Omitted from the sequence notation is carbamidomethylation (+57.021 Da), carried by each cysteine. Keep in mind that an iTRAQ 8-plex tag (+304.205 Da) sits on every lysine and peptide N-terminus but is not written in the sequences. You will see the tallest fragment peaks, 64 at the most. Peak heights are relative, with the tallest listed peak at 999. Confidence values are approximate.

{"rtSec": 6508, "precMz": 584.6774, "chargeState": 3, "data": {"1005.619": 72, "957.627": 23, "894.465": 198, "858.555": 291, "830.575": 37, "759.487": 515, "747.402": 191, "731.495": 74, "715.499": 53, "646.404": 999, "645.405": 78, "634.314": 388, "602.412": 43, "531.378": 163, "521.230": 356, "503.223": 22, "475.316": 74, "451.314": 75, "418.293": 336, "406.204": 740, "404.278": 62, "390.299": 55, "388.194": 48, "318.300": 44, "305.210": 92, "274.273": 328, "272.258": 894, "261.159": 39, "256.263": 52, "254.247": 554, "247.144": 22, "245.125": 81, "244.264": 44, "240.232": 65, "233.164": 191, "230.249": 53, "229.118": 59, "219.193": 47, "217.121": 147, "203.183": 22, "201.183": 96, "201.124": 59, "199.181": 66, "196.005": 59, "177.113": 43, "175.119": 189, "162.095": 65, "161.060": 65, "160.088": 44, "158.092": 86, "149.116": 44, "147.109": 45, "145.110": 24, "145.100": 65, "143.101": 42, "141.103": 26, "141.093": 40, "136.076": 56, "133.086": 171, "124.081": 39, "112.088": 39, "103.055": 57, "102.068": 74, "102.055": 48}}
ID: LLDLVFLLDGSSR
Chance of being right: 99%
Modified residues: only the fixed ones | Calculated monoisotopic mass: 1751.0136 Da | Precursor error: -1.8 ppm | Explained intensity: 58% | Bonds covered: 10 of 12 | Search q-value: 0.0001 | Species: Homo sapiens | Measured neutral mass: 1751.010 Da
Labelled peaks: 112.088 imm(R-17); 158.092 y1-17; 175.119 y1; 201.124 int. LD-28; 229.118 int. LD; 233.164 int. FL-28; 245.125 y2-17; 247.144 int. VF; 261.159 int. FL; 305.210 intact tag; 388.194 y4-18; 390.299 a1; 406.204 y4; 418.293 b1; 503.223 y5-18; 521.230 y5; 531.378 b2; 634.314 y6; 646.404 b3; 731.495 a4; 747.402 y7; 759.487 b4; 858.555 b5; 894.465 y8; 1005.619 b6

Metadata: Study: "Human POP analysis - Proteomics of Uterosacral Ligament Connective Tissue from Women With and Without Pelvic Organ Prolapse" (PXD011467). The biological material was derived from Homo sapiens. The sample: material: uterosacral ligament connective tissue. Protein cleavage by trypsin. Instrument = Q Exactive.